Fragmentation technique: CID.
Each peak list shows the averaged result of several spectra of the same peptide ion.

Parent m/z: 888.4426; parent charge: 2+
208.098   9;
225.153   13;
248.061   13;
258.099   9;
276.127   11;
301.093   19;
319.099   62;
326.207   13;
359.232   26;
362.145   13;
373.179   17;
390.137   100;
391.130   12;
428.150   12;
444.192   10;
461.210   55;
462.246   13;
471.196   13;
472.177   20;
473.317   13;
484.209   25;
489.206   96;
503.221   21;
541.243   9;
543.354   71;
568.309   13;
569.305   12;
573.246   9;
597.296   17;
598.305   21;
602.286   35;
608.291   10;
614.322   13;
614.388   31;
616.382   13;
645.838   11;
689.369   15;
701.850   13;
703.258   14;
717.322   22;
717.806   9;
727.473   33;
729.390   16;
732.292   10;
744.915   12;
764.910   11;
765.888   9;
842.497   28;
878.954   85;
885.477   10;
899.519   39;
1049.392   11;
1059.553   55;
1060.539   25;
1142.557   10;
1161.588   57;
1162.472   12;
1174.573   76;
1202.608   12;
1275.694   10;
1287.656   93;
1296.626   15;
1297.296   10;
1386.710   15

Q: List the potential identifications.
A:
1) C(cam)SAAVLDC(cam)GDLAALLAR (99%)

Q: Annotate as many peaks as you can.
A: 248.061 [b2+], 301.093 [b3-H2O+], 319.099 [b3+], 359.232 [y3+], 362.145 [a4+], 390.137 [b4+], 461.210 [a5+], 471.196 [b5-H2O+], 489.206 [b5+], 543.354 [y5+], 602.286 [b6+], 614.388 [y6+], 717.322 [b7+], 727.473 [y7+], 729.390 [y14++], 764.910 [y15++], 842.497 [y8+], 899.519 [y9+], 1049.392 [b10+], 1059.553 [y10+], 1060.539 [y10+ isotope], 1162.472 [b11+], 1174.573 [y11+], 1287.656 [y12+], 1386.710 [y13+]

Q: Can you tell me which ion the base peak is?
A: For m/z 390.137, the assignment is b4+: the first 4 residues (CSAA), charge 1+.